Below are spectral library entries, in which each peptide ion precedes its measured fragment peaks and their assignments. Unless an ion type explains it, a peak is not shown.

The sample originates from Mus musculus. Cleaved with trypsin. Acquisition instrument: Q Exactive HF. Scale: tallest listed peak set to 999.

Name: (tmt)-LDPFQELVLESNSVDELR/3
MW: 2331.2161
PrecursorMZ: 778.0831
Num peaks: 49
101.072 196 imm Q
102.056 145 imm E
120.081 726 imm F
158.093 94 y1-NH3
175.119 325 y1
185.165 99 internal-LV-CO
202.083 69 internal-SN
213.160 65 internal-LV
215.140 135 internal-EL-CO
217.082 34 internal-ES
230.171 259 intact tag
240.098 60 internal-QE-H2O
243.134 116 internal-EL
245.077 63 internal-DE
258.109 227 internal-QE
271.104 53 internal-SNS-H2O
271.177 62 y2-NH3
288.204 327 y2
289.115 43 internal-SNS
315.260 62 a1
343.255 123 b1
373.188 46 internal-PFQ
399.235 38 y3-H2O
417.246 325 y3
458.282 999 b2
515.248 40 y4-NH3
532.274 95 y4
555.335 637 b3
631.342 77 y5
674.409 176 a4
702.404 719 b4
718.374 102 y6
802.470 94 a5
815.391 35 y7-NH3
830.463 396 b5
832.413 101 y7
901.439 34 y8-H2O
902.425 61 y8-NH3
919.451 317 y8
931.512 155 a6
959.506 878 b6
1030.482 71 y9-H2O
1044.596 46 a7
1048.494 209 y9
1072.590 195 b7
1144.547 33 y10-NH3
1161.578 218 y10
1171.659 45 b8
1260.647 103 y11
How sure: high

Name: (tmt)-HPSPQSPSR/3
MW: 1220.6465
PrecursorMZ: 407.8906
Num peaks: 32
101.071 85 imm Q
110.072 699 imm H
112.088 128 imm R-NH3
157.097 207 internal-PS-CO
158.093 118 y1-NH3
167.082 82 internal-PS-H2O
175.119 567 y1
184.118 74 b1 2+
185.092 132 internal-PS
198.124 61 internal-PQ-CO
214.617 66 y4-H2O 2+
226.119 152 internal-PQ
230.170 999 intact tag
262.151 41 y2
267.156 89 b3-H2O 2+
276.161 55 b3 2+
313.151 57 internal-SPQ
327.664 48 y6-NH3 2+
336.178 43 y6 2+
339.234 298 a1
342.177 138 y3-NH3
359.204 123 y3
367.230 912 b1
428.225 83 y8 2+
446.236 303 y4
533.305 110 b3-H2O
551.314 77 b3
556.284 52 y5-H2O
557.268 165 y5-NH3
574.295 180 y5
671.348 265 y6
758.383 47 y7
How sure: high

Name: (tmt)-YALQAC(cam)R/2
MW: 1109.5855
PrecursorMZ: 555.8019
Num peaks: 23
101.072 89 imm Q
112.088 112 imm R-NH3
133.043 99 imm C(cam)
136.076 84 imm Y
158.093 126 y1-NH3
175.119 332 y1
230.171 999 intact tag
313.188 49 internal-ALQ
318.124 124 y2-NH3
335.151 36 y2
365.239 78 a1
389.161 47 y3-NH3
393.234 154 b1
406.187 34 y3
436.277 34 a2
464.272 299 b2
549.362 43 a3
577.356 246 b3
647.330 37 y5
677.420 43 a4
705.414 159 b4
718.368 100 y6
776.454 38 b5
How sure: high

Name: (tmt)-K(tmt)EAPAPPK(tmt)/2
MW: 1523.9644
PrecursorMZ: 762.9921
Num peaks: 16
230.171 999 intact tag
376.276 591 y1
473.329 173 y2
478.303 80 b5 2+
559.435 66 a1
570.383 507 y3
587.429 156 b1
688.477 89 a2
716.472 270 b2
738.472 90 y5
759.515 104 a3
787.510 219 b3
809.506 47 y6
884.564 71 b4
927.606 212 a5
955.600 228 b5
How sure: high